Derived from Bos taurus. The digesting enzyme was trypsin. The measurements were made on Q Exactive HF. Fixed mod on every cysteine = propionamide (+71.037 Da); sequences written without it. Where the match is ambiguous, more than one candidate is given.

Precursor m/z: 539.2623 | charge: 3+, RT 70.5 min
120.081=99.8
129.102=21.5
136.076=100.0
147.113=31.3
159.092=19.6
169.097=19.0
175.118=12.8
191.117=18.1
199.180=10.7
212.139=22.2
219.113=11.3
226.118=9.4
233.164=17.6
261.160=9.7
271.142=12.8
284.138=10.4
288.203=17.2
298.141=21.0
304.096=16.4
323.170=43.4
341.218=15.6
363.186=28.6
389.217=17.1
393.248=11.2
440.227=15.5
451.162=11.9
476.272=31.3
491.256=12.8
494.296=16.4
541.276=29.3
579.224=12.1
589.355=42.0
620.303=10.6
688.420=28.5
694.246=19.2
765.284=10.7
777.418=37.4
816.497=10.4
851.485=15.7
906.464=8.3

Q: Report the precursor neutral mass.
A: Neutral mass = 3 × (m/z − 1.00728) = 1614.765 Da.

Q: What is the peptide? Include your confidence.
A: CEFQDAYVLLSEK
Certainty: 99%

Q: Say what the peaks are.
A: 120.081: immonium F, 129.102: y_1-H2O, 136.076: immonium Y, 147.113: y_1, 304.096: b_2, 363.186: y_3, 451.162: b_3, 476.272: y_4, 579.224: b_4, 589.355: y_5, 688.420: y_6, 694.246: b_5, 765.284: b_6, 851.485: y_7
Looks chimeric with: FAPPQPAEPWTFVK/3 at m/z 538.95, with 219.113: b_2, 393.248: y_3, 494.296: y_4, 541.276: b_5, 906.464: y_7